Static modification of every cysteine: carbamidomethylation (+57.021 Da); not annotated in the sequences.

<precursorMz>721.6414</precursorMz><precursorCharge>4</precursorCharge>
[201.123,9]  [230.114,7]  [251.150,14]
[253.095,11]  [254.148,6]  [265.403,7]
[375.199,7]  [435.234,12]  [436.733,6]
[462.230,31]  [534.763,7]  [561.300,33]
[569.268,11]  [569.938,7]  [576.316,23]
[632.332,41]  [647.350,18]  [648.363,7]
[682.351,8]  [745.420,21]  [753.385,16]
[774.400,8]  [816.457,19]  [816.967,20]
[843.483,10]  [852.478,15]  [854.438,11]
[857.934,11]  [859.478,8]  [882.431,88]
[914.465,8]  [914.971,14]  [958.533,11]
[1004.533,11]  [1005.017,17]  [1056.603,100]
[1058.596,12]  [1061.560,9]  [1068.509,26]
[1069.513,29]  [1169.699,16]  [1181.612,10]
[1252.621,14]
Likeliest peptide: ADRPELAEWLAPLN[Deamidated]HLPTLLAVSAER
Est. probability: 0.90
Modifications: deamidation on N14
Calculated monoisotopic mass: 2882.5290 Da
Error: +2.6 ppm
Backbone bonds with an ion: 14 of 25
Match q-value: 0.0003
Protein: Porphobilinogen deaminase (hemC, Q1LJQ4)
Location: 223-248
Protein's organism: Cupriavidus metallidurans
Order taken from the database: A1-E5, P12-H15, P17-L19, A24-R26
Fragment ions:
- 251.150: int(HL)
- 375.199: y3
- 462.230: y4
- 534.763: b9++
- 561.300: y5
- 569.268: b5
- 576.316: int(PLN[Deamidated]HL)
- 632.332: y6
- 682.351: b6
- 745.420: y7
- 753.385: b7
- 816.457: y15++
- 854.438: a8
- 857.934: b15++
- 882.431: b8
- 914.465: b16++
- 914.971: b16++ M+1
- 1004.533: b18-H2O++
- 1005.017: b18-NH3++
- 1056.603: y10
- 1061.560: b19-NH3++
- 1068.509: b9
- 1069.513: b9 M+1
- 1169.699: y11
- 1181.612: b10
- 1252.621: b11

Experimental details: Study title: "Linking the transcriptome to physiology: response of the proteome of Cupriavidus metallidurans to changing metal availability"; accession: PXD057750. The sample comes from Cupriavidus metallidurans CH34. Sample details: medium: Tris-buffered mineral salt medium with sodium gluconate. Cleavage enzyme: trypsin. Instrument: Orbitrap Exploris 480 (fragmentation by HCD).